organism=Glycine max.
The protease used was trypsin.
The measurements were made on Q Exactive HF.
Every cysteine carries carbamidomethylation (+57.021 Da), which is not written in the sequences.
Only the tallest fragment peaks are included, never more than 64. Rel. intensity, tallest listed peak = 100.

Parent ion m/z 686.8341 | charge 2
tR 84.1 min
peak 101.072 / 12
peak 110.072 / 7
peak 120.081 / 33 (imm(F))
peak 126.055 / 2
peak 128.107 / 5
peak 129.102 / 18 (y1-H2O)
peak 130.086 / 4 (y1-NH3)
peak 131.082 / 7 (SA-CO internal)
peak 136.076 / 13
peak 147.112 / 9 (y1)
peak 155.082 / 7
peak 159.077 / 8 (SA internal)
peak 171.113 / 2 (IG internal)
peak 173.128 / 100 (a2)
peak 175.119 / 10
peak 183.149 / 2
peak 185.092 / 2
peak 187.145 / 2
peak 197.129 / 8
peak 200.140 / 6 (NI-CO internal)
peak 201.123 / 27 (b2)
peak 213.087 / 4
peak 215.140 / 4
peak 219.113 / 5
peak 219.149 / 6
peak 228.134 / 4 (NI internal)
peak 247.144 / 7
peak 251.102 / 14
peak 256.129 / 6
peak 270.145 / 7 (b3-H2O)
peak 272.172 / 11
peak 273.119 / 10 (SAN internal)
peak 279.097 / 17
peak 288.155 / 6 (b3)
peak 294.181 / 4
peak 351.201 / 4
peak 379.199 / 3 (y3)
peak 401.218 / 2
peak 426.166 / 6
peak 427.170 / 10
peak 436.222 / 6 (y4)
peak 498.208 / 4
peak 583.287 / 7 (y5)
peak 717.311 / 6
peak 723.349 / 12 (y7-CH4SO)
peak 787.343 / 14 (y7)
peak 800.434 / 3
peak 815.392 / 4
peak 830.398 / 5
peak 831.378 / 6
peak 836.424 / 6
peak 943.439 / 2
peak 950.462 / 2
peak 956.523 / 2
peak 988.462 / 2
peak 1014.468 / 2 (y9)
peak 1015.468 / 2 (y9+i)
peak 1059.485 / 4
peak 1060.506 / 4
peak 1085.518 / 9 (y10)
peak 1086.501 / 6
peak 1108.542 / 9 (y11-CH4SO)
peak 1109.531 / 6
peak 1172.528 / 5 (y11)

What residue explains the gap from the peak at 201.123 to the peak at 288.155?
The spacing of 87.032 matches serine (S), whose residue mass is 87.032.

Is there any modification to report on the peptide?
Yes. Present: oxidation on M8.

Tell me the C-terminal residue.
K, that is, lysine.

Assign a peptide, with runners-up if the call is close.
TVSANIGM[Oxidation]FGTMK [confident, 99%]

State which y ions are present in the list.
y1, y3, y4, y5, y7, y9, y10 and y11.

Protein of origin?
ATP synthase subunit b, chloroplastic (atpF, Q2PMS9), residues 168 to 180; number of other genes with the same peptide: 1.

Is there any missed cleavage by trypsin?
There are none.

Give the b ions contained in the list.
b2 and b3.